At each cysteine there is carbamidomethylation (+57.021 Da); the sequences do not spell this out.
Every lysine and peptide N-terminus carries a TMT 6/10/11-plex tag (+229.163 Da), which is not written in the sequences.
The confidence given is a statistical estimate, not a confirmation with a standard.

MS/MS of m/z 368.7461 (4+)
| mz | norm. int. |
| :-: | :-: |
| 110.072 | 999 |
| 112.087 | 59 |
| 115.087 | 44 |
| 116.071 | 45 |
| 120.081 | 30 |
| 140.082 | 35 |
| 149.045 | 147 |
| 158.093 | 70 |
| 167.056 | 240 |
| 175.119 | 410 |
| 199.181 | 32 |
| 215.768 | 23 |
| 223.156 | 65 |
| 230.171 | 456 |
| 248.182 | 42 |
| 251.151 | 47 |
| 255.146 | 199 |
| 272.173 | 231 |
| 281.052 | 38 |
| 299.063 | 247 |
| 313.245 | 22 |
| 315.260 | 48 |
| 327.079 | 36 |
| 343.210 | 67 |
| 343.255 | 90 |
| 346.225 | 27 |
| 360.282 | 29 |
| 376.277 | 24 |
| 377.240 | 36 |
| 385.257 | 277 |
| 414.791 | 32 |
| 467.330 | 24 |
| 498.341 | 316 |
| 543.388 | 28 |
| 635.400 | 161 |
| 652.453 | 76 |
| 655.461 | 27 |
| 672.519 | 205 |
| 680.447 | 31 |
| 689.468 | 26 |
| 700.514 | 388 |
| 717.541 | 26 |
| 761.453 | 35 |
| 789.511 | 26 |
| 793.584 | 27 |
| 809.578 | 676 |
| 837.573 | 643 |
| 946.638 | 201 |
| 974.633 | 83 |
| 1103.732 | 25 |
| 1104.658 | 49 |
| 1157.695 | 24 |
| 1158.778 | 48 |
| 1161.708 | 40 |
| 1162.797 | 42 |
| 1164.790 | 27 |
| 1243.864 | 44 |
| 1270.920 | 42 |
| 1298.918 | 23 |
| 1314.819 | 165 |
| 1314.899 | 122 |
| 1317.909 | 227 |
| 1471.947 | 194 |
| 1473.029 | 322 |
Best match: LKHHLLPR (confidence 99%)
PTMs: only the fixed ones; Calculated mass: 1470.9553 Da; Precursor mass error: +0.0 ppm; Bond coverage: 7 of 7; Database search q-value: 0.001; Protein match: 1-acyl-sn-glycerol-3-phosphate acyltransferase delta (AGPAT4, Q9NRZ5); Protein positions: 200-207; Stretches of unproven order: none
Peaks accounted for:
imm H 110.07
imm R-NH3 112.09
y1-NH3 158.09
y1 175.12
internal HL-CO 223.16
cleaved tag 230.17
internal HL 251.15
y2-NH3 255.15
y2 272.17
a1 315.26
b1 343.26
y3 385.26
y4 498.34
y5 635.40
a2 672.52
b2 700.51
a3 809.58
b3 837.57
a4 946.64
b4 974.63

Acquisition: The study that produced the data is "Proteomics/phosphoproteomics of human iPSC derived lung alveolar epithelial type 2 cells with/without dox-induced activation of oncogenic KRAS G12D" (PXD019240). Species of origin: Homo sapiens. Human iPSC-derived alveolar epithelial type 2 cells (iAEC2s) engineered with a doxycycline-inducible oncogenic KRAS G12D cassette were used to model the earliest events of lung adenocarcinoma initiation. Dox-exposed and vehicle-exposed cells were compared by TMT-labelled deep proteomics and phosphoproteomics; all eight samples were pooled in one TMT set, so every run holds both conditions. Conditions of this sample: strain: iPSC line with NKX2-1 GFP and SFTPC tdTomato reporters; material: iPSC-derived alveolar epithelial type 2 cells; genotype: doxycycline-inducible KRAS G12D in AAVS1; extract: whole proteome; tmt mix: doxycycline vs vehicle. The protease used was trypsin. Instrument for these spectra: Q Exactive HF-X. These are deconvoluted peaks, so an ion of higher charge, the precursor included, can appear at its 1+ m/z.